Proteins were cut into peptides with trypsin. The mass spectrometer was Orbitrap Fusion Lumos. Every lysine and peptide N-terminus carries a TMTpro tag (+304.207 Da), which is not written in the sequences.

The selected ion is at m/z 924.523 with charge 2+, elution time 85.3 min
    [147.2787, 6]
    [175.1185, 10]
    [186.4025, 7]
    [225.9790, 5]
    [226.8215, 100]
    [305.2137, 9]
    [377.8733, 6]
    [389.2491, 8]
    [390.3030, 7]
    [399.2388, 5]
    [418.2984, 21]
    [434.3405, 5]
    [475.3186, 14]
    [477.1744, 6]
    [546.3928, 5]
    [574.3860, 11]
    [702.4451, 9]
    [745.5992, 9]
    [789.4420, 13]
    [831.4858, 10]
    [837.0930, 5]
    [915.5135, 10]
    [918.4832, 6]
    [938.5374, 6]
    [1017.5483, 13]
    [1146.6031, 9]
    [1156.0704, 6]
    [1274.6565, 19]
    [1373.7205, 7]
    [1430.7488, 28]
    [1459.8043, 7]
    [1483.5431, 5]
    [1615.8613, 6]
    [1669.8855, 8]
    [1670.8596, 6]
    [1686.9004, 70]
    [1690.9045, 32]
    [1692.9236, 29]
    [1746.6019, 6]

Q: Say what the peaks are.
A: 175.1185 y1, 305.2137 whole tag, 389.2491 y3, 390.3030 a1, 418.2984 b1, 475.3186 b2, 546.3928 a3, 574.3860 b3, 702.4451 b4, 789.4420 y7, 831.4858 b5, 915.5135 parent-H2O 2+, 918.4832 y8, 1017.5483 y9, 1146.6031 y10, 1274.6565 y11, 1373.7205 y12, 1430.7488 y13, 1459.8043 b11

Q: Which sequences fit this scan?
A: LGVQEVEASIETLR
Match probability: 99%
Also possible: none

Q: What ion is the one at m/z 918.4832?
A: m/z 918.4832 corresponds to y8, i.e. the last 8 residues (EASIETLR), charge 1+.

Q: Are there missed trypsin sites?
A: It has none.

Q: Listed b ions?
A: b1, b2, b3, b4, b5 and b11.